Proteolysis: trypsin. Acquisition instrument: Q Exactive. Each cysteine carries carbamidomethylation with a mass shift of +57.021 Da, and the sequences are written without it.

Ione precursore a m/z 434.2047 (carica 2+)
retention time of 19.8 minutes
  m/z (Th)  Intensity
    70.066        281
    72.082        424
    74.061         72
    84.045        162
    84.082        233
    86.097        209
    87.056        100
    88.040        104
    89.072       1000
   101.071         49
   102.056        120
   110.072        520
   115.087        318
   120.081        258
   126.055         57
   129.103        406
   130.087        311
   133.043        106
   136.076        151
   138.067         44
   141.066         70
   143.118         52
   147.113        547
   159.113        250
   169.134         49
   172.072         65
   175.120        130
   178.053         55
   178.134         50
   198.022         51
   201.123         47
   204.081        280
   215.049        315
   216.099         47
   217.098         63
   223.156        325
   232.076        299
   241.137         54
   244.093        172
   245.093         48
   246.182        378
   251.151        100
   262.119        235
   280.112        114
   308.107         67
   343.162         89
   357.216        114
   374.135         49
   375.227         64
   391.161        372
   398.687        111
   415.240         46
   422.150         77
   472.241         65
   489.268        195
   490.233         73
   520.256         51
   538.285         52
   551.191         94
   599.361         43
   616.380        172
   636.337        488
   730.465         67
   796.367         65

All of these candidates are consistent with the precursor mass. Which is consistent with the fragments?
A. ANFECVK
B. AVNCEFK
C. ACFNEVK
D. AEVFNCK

Option C, ACFNEVK. Count the b and y ions that match: 4 for A, 3 for B, 8 for C and 3 for D.

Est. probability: 99%
Matched peaks: y1 147.113, y2 246.182, y3 375.227, y4 489.268, y5 636.337, y6 796.367, y6^2 398.687, b2 232.076, y1-18 129.103, y1-17 130.087, y3-18 357.216, y4-17 472.241, a2 204.081, int(NEV) 343.162, int(FNE) 391.161, int(CFN) 422.150, int(FNEV) 490.233, int(CFNE) 551.191, Imm-V 72.082, Imm-E-18 84.045, Imm-K-17 84.082, Imm-N 87.056, Imm-E 102.056, Imm-F 120.081, Imm-C(cam) 133.043